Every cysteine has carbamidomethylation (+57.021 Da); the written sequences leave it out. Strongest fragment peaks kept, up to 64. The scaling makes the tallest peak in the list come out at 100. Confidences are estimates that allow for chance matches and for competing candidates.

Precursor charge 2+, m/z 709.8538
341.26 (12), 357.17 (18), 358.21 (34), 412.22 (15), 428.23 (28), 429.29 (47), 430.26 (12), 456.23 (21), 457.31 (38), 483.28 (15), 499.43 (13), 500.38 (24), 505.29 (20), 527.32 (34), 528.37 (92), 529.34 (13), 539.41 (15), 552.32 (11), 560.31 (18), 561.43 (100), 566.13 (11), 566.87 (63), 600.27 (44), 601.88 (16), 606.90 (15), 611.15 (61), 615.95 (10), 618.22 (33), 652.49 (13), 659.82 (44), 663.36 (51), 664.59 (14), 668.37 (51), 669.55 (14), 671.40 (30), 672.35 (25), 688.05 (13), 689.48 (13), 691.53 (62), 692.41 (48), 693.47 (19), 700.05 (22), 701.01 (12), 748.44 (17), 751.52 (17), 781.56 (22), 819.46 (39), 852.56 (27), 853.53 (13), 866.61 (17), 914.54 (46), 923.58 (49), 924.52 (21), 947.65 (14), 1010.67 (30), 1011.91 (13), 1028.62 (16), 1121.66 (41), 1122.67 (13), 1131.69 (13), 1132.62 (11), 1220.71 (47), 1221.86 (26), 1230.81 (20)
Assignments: y_6 at 691.53 | b_9 at 914.54 | b_6 at 600.27 | y_8 at 819.46 | b_7 at 671.40 | y_5 at 505.29 | y_7 at 748.44 | b_10 at 1028.62 | y_10 at 947.65 | b_5 at 529.34
Candidate: FVPQGAAGWNTTLG [99%]
Modifications: none | Calculated monoisotopic mass: 1417.6990 Da | Precursor error: -4.2 ppm | Matched intensity: 17% | Bond coverage: 7 of 13 | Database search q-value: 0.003 | From protein: Type IV major pilin protein PilA (pilA, Q59589) | Protein's organism: Myxococcus xanthus | Observed mass: 1417.693 Da | Specificity: one end was not made by the enzyme

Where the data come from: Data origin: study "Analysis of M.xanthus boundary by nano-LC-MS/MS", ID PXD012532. The sample analysed here came from Myxococcus xanthus DK 1622. Recorded for this sample: strain: DK1622; material: colony cells from interaction zone; medium: CTT agar (1.5%); pairing: wild type with wild type (non-boundary); genotype: wild type. The protease used was trypsin. The spectra come from LTQ Orbitrap Velos, and fragmentation was by CID. The fragment scans are low resolution (about ±0.5 m/z).